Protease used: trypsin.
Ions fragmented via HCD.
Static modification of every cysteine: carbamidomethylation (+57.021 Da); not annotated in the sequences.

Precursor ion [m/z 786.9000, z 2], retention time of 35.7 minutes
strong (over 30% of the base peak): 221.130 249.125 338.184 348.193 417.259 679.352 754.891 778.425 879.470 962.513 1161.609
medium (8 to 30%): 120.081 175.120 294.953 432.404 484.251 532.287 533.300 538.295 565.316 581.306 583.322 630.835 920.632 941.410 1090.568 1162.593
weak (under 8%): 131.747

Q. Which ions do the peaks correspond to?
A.
y1+ +R 175.120
y3+ +KN 417.259
y4+ +D 532.287
y5+ +F 679.352
y6+ +V 778.425
y7+ +T 879.470
b2+ +TF 249.125
b3+ +V 348.193
y8-CH4SO+ 962.513
y9-CH4SO+ 1090.568
y10-CH4SO+ 1161.609
a2+ 221.130
Imm-F 120.081

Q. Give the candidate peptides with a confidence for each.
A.
1. TFVAQM[Oxidation]TVFDKNR (confidence 0.99)

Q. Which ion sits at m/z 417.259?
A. m/z 417.259 is assigned as y3+, that is, the last 3 residues (KNR), charge 1+.